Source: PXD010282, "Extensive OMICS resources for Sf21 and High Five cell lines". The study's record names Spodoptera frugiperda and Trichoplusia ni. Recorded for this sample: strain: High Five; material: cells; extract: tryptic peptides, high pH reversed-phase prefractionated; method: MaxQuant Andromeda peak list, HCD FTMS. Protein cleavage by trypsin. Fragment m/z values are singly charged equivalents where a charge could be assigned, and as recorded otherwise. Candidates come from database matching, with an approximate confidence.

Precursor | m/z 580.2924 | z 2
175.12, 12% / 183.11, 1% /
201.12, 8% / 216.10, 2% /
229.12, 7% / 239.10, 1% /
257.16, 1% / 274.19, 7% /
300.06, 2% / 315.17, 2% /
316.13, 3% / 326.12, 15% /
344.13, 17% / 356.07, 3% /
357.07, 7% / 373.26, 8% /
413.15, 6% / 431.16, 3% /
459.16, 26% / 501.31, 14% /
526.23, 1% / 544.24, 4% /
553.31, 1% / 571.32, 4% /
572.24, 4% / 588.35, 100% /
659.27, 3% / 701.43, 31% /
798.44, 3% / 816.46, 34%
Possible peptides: {"C[+39.9949]SLDISQVVR": "moderate, 70%"}
Neutral mass: 1158.570 Da
Peak assignments:
- 175.12: y1
- 183.11: internal-SL-H2O
- 201.12: internal-SL
- 216.10: internal-SQ
- 229.12: internal-LD
- 257.16: y2-NH3
- 274.19: y2
- 315.17: internal-SQV
- 316.13: a3
- 326.12: b3-H2O
- 344.13: b3
- 373.26: y3
- 431.16: a4
- 459.16: b4
- 501.31: y4
- 544.24: a5
- 571.32: y5-NH3
- 572.24: b5
- 588.35: y5
- 659.27: b6
- 701.43: y6
- 798.44: y7-H2O
- 816.46: y7